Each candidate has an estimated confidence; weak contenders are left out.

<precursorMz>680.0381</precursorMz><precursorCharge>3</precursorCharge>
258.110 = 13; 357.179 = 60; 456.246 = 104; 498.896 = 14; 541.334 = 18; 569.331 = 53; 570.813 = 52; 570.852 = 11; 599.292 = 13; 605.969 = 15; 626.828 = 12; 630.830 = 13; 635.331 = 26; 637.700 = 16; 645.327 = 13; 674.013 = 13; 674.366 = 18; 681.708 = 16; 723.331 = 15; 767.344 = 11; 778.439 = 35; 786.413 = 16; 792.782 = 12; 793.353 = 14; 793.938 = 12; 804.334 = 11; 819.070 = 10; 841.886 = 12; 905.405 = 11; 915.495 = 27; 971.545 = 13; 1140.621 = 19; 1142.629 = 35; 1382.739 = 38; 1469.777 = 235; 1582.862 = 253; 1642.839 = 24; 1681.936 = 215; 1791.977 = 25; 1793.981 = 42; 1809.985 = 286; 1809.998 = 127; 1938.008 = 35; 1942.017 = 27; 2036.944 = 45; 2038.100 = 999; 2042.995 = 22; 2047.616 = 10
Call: VEQVLSLEPQHELK(+86.04)FR (85%)
Modifications: hydroxyisobutyrylation on K14
Elemental formula: C92H148N24O28
Error: +1.5 ppm
Bond coverage: 9 of 15
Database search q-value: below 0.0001
Taxon: Mus musculus
Measured neutral mass: 2037.092 Da
Fragment matches:
| m/z | ion |
|---|---|
| 2038.100 | parent |
| 1809.985 | y14 |
| 1582.862 | y12 |
| 1469.777 | y11 |
| 1681.936 | y13 |
| 456.246 | b4 |
| 357.179 | b3 |
| 569.331 | b5 |
| 570.813 | y8(2+) |
| 1382.739 | y10 |
| 778.439 | y5 |
| 915.495 | y6 |
| 635.331 | y9(2+) |
| 1791.977 | y14-H2O |
| 1140.621 | y8 |
| 541.334 | a5 |
| 674.366 | parent-NH3(3+) |
| 258.110 | int. EQ |
| 630.830 | b11(2+) |
| 626.828 | y9-NH3(2+) |

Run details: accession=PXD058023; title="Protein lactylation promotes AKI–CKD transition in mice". Sample from Mus musculus. Sample details: material: kidney. The protein sample was treated with trypsin for digestion. The mass spectrometer used for acquisition was timsTOF Pro. Multiply charged fragments may be listed at their singly charged m/z, since the data were charge-deconvoluted.